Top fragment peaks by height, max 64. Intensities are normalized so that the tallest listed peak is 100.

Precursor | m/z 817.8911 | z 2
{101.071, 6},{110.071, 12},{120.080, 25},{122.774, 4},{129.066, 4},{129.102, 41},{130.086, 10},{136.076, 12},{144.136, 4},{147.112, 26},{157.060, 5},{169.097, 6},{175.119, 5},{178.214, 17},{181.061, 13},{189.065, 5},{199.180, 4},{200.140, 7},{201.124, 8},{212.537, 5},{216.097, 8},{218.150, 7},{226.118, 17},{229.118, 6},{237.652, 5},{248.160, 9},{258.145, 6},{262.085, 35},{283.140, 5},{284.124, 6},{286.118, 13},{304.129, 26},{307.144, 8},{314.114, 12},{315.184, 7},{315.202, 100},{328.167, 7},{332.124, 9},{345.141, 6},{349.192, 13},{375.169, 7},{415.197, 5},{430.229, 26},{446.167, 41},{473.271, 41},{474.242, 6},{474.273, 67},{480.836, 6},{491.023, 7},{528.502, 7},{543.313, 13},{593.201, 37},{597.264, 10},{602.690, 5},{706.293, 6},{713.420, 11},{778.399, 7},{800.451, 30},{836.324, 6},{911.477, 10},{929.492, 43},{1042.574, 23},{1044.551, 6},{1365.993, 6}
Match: unassigned

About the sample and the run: Species of origin: Borreliella burgdorferi. Recorded for this sample: run type: fraction series; strain: B31-5A4; extract: total proteome, high pH reversed-phase fractionation; fraction: fraction 4.